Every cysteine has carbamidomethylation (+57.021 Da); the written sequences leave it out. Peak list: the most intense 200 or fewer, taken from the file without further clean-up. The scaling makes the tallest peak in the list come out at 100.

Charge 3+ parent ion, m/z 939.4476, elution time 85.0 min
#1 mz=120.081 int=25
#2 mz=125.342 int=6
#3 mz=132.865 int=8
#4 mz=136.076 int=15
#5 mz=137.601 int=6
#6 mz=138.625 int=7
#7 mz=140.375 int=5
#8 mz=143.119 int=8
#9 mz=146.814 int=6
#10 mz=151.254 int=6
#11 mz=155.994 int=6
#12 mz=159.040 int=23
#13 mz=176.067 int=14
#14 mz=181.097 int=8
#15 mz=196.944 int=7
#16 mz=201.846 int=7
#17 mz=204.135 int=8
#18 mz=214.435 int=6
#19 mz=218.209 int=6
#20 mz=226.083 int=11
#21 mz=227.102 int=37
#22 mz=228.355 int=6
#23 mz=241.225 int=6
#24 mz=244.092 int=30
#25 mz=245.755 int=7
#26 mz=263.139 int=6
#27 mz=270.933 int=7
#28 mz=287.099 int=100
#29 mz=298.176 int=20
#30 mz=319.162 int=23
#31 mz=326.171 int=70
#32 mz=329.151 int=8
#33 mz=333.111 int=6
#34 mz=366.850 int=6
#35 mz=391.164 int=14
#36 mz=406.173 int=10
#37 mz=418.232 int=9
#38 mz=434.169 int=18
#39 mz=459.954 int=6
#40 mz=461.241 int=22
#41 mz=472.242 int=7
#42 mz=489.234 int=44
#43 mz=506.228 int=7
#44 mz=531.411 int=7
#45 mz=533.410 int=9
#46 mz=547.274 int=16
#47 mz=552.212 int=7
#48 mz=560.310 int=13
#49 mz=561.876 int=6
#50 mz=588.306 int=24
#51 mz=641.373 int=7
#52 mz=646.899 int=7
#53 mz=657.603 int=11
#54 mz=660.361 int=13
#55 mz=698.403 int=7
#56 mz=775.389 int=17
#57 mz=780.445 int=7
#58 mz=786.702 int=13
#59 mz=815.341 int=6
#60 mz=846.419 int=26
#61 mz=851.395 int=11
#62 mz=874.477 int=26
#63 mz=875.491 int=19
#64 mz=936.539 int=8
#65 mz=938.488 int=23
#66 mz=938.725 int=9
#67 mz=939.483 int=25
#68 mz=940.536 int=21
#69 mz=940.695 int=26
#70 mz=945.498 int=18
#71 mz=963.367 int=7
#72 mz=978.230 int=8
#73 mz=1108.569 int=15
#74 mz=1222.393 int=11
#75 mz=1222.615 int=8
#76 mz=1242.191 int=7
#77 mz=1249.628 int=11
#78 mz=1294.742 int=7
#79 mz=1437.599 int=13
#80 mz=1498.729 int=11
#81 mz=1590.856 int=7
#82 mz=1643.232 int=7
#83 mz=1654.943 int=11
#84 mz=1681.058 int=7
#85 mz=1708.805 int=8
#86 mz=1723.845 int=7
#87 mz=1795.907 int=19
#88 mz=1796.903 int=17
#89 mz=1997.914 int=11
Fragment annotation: y2 +GK at 204.135 | y3 +D at 319.162 | y4 +V at 418.232 | y5 +E at 547.274 | y6 +I at 660.361 | y7 +D at 775.389 | y8 +A at 846.419 | y9 +V at 945.498 | y10 +Y at 1108.569 | y11 +N at 1222.615 | y13 +FE at 1498.729 | y16 +PTV at 1795.907 | b14 at 1708.805 | int. VPT at 298.176 | int. PEV at 326.171 | int. FEN at 391.164 | int. YVPT at 461.241 | int. PEVY at 489.234 | int. ENYV at 506.228 | int. PEVYV at 588.306 | imm F at 120.081 | imm Y at 136.076 | y16 iso1 at 1796.903
Sequence: (ac)-DEFPEVYVPTVFENYVADIEVDGK (99%)
Elemental formula: C130H186N26O44
Mass error: +3.3 ppm
Protein's organism: Homo sapiens

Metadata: Species sampled: Homo sapiens. Sample conditions: clinical group: histologically normal; time: adult; material: monocytes; extract: basic reversed-phase peptide fractionation; method: basic reversed-phase fractionation, LTQ Orbitrap Elite; fraction: 14. The proteins had been digested by trypsin. Tandem mass spectra were obtained by HCD.